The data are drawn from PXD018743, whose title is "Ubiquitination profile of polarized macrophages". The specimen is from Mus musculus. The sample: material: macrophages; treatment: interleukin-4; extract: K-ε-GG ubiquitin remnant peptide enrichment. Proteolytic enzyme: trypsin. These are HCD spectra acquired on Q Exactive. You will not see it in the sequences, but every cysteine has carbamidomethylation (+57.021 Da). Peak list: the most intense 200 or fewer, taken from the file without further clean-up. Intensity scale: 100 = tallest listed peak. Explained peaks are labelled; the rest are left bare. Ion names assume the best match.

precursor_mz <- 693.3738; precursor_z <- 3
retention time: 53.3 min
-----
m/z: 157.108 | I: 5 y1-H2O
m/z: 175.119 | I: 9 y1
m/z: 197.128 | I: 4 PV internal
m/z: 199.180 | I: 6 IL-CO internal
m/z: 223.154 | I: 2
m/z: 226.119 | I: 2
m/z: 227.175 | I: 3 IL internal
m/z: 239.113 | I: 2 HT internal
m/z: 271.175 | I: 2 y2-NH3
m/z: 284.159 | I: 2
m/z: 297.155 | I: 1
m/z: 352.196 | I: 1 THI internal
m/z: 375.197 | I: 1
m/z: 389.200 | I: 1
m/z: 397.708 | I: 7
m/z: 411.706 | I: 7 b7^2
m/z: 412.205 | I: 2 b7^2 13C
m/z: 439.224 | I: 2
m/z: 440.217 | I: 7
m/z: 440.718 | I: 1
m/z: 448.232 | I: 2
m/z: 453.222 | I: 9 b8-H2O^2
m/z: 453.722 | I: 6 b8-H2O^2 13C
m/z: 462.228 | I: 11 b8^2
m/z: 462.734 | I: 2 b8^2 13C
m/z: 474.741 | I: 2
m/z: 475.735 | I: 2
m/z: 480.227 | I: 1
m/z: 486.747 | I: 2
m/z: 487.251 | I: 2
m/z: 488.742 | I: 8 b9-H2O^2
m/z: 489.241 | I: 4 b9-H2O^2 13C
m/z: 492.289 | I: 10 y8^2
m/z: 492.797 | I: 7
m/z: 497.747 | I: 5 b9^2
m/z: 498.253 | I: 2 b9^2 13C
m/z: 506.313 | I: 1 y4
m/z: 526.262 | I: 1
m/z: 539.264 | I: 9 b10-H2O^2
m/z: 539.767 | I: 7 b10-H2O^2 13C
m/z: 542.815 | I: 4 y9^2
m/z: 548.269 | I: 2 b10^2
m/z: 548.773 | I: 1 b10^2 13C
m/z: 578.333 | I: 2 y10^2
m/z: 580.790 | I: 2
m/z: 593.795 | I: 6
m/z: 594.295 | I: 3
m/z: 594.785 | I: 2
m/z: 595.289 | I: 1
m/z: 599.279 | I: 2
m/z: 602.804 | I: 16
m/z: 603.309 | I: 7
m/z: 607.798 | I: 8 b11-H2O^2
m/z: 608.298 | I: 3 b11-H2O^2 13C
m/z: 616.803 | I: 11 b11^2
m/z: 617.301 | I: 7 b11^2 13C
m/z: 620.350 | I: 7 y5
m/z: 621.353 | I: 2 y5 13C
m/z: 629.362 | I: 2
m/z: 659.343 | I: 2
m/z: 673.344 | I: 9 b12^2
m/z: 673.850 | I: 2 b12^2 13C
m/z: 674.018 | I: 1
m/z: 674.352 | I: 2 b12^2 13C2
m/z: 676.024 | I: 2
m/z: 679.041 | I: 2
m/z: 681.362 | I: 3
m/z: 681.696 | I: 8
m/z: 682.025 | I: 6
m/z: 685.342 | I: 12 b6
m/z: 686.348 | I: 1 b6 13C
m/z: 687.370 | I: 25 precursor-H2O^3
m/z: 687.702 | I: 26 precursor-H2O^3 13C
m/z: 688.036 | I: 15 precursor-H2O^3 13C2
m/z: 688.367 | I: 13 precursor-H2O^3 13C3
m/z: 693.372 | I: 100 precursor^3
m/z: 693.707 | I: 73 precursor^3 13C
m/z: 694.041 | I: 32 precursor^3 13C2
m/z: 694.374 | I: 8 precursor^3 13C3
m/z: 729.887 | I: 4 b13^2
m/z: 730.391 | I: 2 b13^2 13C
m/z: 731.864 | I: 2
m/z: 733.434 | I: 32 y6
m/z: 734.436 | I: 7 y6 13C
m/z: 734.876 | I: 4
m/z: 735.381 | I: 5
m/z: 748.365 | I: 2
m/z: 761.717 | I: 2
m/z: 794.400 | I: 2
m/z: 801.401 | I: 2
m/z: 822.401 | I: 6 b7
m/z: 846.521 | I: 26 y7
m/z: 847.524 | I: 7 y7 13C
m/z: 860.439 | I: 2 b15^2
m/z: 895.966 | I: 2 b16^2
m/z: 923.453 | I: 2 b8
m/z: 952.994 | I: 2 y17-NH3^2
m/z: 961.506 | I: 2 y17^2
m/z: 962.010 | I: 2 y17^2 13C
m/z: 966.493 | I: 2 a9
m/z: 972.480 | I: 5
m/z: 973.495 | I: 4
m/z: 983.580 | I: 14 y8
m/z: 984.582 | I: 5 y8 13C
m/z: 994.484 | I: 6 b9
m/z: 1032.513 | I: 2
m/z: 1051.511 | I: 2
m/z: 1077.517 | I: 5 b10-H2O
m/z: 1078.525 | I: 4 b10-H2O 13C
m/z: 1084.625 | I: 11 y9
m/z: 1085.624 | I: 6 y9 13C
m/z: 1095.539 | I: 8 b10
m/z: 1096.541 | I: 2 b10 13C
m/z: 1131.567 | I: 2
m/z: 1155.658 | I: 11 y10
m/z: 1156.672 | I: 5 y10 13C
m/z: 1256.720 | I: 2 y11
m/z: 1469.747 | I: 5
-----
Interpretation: RPVMSNHTATHILNFALR
Reliability: high, 99%
Also possible: none found
Modifications: none; Formula: C91H148N30O24S; Mass error: -0.4 ppm; Share of listed intensity explained: 82%; Bonds covered: 13 of 17; Species: Mus musculus